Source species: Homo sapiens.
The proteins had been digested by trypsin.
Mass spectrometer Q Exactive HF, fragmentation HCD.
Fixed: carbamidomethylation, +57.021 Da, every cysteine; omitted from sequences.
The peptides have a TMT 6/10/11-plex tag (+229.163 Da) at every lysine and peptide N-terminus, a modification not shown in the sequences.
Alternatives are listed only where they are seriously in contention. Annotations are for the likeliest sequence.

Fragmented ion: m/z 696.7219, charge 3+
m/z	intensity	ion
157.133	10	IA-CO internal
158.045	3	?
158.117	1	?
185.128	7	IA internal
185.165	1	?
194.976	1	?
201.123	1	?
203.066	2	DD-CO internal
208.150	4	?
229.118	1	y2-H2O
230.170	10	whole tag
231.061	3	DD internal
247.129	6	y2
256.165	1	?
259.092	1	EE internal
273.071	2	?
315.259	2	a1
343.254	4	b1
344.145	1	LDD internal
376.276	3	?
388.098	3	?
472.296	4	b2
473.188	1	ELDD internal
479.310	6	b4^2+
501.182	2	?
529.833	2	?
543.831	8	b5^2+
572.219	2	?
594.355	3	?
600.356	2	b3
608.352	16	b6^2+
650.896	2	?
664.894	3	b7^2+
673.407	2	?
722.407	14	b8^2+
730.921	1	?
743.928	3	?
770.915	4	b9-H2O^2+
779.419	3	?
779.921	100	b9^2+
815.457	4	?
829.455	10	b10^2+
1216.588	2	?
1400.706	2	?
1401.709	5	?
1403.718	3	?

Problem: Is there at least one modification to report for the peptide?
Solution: No modification to report.

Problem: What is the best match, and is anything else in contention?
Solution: IEQKEELDDVIALD, very high, 99%

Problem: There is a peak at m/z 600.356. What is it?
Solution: The ion at m/z 600.356 is b3, corresponding to the first 3 residues (IEQ), charge 1+.

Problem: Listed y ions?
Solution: y2.

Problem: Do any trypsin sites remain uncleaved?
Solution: Missed cleavage count: 1; located after K4.

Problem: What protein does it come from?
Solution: SUMO-activating enzyme subunit 2 (UBA2, Q9UBT2), residues 627 to 640.